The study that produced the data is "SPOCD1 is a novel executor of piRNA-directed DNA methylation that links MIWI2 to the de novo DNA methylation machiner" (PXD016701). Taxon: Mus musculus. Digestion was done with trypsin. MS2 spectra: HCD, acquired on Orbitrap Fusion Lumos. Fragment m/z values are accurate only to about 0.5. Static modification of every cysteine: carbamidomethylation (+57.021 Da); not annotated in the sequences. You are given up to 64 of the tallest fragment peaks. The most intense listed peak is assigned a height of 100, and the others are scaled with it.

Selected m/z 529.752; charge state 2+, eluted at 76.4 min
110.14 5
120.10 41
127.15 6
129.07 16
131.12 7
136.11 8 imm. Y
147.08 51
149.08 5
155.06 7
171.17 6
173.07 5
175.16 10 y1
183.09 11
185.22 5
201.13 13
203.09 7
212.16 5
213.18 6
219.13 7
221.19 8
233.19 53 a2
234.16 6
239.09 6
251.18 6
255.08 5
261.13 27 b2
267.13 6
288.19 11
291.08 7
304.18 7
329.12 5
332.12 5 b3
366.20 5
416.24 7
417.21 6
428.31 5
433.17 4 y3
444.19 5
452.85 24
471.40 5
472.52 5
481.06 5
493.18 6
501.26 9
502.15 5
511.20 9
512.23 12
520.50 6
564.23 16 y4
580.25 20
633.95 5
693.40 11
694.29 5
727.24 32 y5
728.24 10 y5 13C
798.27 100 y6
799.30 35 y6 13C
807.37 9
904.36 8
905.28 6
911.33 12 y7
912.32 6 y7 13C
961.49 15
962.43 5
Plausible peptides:
1. FLAYMEER, probability 99%
Modifications: none
Matched intensity: 40%
From protein: Chromodomain-helicase-DNA-binding protein 8 (Chd8, Q09XV5)
Taxon: Mus musculus
Precursor neutral mass: 1057.489 Da
Order not shown by the fragments: none